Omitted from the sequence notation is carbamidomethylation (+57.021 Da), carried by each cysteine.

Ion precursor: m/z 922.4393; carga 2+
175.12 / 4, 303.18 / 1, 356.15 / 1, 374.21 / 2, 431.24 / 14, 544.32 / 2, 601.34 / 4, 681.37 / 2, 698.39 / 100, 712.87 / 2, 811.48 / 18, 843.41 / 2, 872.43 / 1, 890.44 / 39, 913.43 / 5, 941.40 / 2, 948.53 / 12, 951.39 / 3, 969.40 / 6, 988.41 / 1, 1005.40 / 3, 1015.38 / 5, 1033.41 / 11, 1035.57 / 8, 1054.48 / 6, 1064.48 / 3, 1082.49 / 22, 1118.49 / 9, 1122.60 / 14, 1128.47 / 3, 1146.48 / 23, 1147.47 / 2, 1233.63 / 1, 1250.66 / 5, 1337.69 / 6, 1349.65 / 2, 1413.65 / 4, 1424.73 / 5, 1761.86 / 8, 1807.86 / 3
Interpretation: ASGGM(+15.99)SSQSSHLPGIGAQR - 99%
Mods: oxidation on M5
Formula: C73H122N26O28S
Precursor error: -0.1 ppm
Explained intensity: 92%
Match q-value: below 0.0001
Taxon: Sordaria macrospora
Order taken from the database: A1-S2, G3-M5
Fragment annotation:
175.12 / 4 "y1", 303.18 / 1 "y2", 356.15 / 1 "b5-64", 374.21 / 2 "y3", 431.24 / 14 "y4", 544.32 / 2 "y5", 601.34 / 4 "y6", 681.37 / 2 "y7-17", 698.39 / 100 "y7", 712.87 / 2 "y14^2+", 811.48 / 18 "y8", 843.41 / 2 "y17^2+", 872.43 / 1 "?", 890.44 / 39 "p-64^2+", 913.43 / 5 "p-18^2+", 941.40 / 2 "?", 948.53 / 12 "y9", 951.39 / 3 "?", 969.40 / 6 "b11-64", 988.41 / 1 "?", 1005.40 / 3 "a11", 1015.38 / 5 "b11-18", 1033.41 / 11 "b11", 1035.57 / 8 "y10", 1054.48 / 6 "?", 1064.48 / 3 "?", 1082.49 / 22 "b12-64", 1118.49 / 9 "a12", 1122.60 / 14 "y11", 1128.47 / 3 "b12-18", 1146.48 / 23 "b12", 1147.47 / 2 "?", 1233.63 / 1 "y12-17", 1250.66 / 5 "y12", 1337.69 / 6 "y13", 1349.65 / 2 "b15-64", 1413.65 / 4 "b15", 1424.73 / 5 "y14", 1761.86 / 8 "?", 1807.86 / 3 "?"

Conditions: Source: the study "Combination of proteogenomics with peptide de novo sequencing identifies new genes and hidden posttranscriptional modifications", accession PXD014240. Sampled organism(s): Sordaria macrospora. Digestion: trypsin.